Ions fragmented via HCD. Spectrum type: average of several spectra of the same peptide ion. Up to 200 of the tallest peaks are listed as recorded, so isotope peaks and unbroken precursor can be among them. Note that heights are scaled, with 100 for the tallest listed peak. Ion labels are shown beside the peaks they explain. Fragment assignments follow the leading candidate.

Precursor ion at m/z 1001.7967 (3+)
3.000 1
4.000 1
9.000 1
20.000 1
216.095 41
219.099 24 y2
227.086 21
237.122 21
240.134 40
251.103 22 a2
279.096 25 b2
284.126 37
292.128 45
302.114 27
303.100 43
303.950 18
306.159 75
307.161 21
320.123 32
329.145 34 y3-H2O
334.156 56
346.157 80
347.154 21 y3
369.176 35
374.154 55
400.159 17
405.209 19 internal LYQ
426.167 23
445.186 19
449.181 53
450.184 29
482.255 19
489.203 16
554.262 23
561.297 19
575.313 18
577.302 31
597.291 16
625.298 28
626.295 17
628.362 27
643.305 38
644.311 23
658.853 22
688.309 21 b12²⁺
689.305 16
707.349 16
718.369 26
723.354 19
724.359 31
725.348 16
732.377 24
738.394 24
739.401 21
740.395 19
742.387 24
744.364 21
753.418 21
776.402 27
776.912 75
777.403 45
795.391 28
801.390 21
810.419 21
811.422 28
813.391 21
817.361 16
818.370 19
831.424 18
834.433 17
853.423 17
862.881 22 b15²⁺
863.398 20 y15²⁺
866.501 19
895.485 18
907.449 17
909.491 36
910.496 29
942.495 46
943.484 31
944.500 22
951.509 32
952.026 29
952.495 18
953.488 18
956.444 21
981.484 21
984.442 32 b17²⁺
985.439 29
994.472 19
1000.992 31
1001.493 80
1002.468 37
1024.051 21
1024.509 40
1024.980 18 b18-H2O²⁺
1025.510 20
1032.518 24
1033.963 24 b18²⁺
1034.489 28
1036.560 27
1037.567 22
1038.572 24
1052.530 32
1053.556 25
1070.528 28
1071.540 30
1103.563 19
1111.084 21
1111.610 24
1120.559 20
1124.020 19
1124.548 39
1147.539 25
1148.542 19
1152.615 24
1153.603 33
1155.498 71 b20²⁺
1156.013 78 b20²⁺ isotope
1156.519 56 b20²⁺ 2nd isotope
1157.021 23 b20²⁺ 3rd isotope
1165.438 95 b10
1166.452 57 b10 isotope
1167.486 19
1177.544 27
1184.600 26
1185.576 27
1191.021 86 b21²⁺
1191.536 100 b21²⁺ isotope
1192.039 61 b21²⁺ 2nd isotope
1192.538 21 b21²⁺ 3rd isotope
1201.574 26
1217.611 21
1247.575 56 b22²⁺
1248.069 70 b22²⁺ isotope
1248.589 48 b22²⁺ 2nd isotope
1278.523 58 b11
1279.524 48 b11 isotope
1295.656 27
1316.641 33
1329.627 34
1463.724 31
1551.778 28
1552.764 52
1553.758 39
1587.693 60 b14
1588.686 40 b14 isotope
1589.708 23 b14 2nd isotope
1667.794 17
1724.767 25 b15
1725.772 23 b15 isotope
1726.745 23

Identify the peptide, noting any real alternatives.
YDDEGRNEADLPLVHWGVQDALYQAE
Posterior probability: 99%
Lower-ranked matches: n/a

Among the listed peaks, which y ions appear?
y2, y3 and y15.